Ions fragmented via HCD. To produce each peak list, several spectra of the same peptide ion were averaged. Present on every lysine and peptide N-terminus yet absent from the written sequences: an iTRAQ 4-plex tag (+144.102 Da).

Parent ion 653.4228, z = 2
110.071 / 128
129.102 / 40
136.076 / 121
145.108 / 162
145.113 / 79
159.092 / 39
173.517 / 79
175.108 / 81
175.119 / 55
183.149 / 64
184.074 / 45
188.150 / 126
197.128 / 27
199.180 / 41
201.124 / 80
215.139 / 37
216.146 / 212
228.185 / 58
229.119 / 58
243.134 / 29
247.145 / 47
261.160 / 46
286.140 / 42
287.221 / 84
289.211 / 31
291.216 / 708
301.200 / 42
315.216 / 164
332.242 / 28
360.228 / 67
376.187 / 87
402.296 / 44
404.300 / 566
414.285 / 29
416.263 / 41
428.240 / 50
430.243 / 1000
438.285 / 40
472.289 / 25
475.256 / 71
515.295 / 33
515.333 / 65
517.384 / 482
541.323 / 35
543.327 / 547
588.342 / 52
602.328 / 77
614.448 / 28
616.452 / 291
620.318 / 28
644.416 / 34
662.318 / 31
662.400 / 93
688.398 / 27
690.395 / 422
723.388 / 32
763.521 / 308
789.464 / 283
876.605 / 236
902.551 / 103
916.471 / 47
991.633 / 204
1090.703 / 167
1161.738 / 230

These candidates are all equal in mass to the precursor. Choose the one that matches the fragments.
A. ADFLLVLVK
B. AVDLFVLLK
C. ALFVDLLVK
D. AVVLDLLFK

Best fit: B

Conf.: confident
Peak annotations: 145.108 cleaved tag, 188.150 a1, 201.124 int DL-CO, 216.146 b1, 229.119 int DL, 247.145 int FV, 261.160 int LF, 287.221 a2, 291.216 y1, 315.216 b2, 360.228 int LFV, 376.187 int DLF, 404.300 y2, 430.243 b3, 475.256 int VDLF, 515.333 a4, 517.384 y3, 543.327 b4, 616.452 y4, 644.416 parent-H2O^2, 662.400 a5, 690.395 b5, 763.521 y5, 789.464 b6, 876.605 y6, 902.551 b7, 991.633 y7, 1090.703 y8